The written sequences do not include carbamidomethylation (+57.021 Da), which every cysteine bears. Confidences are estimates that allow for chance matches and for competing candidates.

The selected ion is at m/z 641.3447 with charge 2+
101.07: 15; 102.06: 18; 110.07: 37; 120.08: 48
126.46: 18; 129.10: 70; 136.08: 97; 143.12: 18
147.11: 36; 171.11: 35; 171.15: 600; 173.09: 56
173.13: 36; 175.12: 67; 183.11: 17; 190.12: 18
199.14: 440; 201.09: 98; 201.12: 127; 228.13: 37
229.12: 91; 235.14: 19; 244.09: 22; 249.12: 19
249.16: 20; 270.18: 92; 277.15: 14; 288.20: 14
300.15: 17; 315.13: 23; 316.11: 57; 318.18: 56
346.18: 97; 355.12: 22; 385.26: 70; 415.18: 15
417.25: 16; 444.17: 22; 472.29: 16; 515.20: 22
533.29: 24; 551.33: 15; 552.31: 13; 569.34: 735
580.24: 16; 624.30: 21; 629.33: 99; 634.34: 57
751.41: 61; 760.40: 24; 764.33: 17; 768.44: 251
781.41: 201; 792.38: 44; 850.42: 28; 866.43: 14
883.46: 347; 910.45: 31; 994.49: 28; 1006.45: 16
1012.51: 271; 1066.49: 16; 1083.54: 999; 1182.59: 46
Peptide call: VVAEDQAPSPLR
Confidence in the match: 0.99
Next best: n/a
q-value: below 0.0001
Organism: Sordaria macrospora
Precursor neutral mass: 1280.675 Da
What each peak is:
175.12	y1
288.20	y2
385.26	y3
472.29	y4
569.34	y5
768.44	y7
883.46	y8
1012.51	y9
1083.54	y10
199.14	b2
270.18	b3
994.49	b10
551.33	y5-H2O
552.31	y5-NH3
751.41	y7-NH3
866.43	y8-NH3
624.30	b6-H2O
171.15	a2
143.12	int VA-CO
171.11	int VA
173.09	int AE-CO
201.09	int AE
244.09	int DQ
300.15	int VAE
315.13	int DQA
316.11	int AED
415.18	int VAED
444.17	int AEDQ
101.07	Q immonium
102.06	E immonium

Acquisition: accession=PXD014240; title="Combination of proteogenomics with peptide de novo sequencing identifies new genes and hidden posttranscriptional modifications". Origin (species): Sordaria macrospora. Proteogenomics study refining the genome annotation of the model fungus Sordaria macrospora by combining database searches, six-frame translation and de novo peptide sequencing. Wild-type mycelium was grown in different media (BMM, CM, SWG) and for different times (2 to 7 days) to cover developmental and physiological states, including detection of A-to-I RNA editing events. Sample details: strain: R19027 (wild type); genotype: wild type; genome: PRJNA391581; material: mycelium; time: 7 days; medium: BMM liquid medium; method: trypsin digestion, pH 8. The peptides result from digestion with trypsin.